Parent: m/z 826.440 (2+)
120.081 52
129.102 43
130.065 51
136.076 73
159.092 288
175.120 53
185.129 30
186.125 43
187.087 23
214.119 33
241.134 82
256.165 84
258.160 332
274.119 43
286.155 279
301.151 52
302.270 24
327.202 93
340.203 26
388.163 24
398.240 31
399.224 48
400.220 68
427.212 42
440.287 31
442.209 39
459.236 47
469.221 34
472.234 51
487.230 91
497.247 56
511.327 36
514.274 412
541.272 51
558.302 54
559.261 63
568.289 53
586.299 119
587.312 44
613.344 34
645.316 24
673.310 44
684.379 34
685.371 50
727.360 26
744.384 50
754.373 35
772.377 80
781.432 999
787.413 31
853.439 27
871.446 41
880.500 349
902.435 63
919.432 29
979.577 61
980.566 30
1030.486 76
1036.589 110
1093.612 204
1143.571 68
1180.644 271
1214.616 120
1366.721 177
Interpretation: WVWSGGVVPAVPGNAR
Chance of being right: 99%
Mods: none
Chemical formula: C77H114N22O19
Calculated mass: 1650.8631 Da
Bonds covered: 11 of 15
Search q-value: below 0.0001
Protein: Uncharacterized protein (Esi_0097_0002, D7G995)
Location: 132-147
Protein's organism: Ectocarpus siliculosus
Residues the ladder does not order: W1-V2, P12-A15
Peak assignments:
159.092 → imm. W
175.120 → y1
214.119 → int GGV
256.165 → int GVV
258.160 → a2
274.119 → int WS
286.155 → b2
301.151 → int SGGV
388.163 → int WSGG
472.234 → b3
497.247 → y5-NH3
514.274 → y5
559.261 → b4
613.344 → y6
645.316 → a6
673.310 → b6
684.379 → y7
744.384 → a7
754.373 → b7-H2O
772.377 → b7
781.432 → y8
853.439 → b8-H2O
871.446 → b8
880.500 → y9
979.577 → y10
1036.589 → y11
1093.612 → y12
1180.644 → y13
1366.721 → y14

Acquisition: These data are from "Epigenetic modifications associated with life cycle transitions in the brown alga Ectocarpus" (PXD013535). The analysed material came from Ectocarpus siliculosus. Proteolysis: trypsin. Fragmentation by HCD; spectra measured on Q Exactive HF-X.